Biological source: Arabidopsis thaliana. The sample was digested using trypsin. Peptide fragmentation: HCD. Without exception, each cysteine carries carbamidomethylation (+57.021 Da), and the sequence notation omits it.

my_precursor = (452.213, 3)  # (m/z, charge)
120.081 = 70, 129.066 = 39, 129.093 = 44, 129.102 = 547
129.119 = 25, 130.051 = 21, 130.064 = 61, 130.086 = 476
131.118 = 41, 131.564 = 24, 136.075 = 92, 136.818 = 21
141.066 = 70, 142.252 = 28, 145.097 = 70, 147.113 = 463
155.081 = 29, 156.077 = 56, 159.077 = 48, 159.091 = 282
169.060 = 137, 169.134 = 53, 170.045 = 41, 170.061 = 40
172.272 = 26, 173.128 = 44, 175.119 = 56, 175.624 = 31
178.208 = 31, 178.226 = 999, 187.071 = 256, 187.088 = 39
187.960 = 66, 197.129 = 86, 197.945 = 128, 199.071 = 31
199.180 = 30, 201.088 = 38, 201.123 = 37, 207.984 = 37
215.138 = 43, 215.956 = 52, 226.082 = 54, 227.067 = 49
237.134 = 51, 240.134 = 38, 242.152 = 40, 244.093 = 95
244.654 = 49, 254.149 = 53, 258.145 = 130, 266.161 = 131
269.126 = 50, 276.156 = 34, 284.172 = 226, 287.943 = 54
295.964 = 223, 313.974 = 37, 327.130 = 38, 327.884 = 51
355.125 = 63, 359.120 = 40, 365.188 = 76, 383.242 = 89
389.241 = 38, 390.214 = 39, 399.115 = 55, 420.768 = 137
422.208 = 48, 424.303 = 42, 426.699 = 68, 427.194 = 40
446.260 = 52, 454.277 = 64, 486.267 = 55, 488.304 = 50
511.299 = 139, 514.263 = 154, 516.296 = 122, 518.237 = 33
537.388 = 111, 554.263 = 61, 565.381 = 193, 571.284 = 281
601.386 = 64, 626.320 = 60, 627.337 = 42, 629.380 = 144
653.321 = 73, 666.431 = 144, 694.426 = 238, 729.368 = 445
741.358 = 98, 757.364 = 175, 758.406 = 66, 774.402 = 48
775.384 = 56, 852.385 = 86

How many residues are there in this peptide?
13 residues.

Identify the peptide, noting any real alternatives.
EGGELQDDGAVHK [99%]

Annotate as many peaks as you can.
{"129.102": "y1-H2O", "130.086": "y1-NH3", "147.113": "y1", "159.077": "a2", "169.060": "b2-H2O", "187.071": "b2", "226.082": "b3-H2O", "244.093": "b3", "266.161": "y2-H2O", "284.172": "y2", "355.125": "b4-H2O", "359.120": "QDD internal", "383.242": "y3", "426.699": "y8-NH3++", "454.277": "y4", "511.299": "y5", "626.320": "y6", "741.358": "y7", "852.385": "y8-NH3"}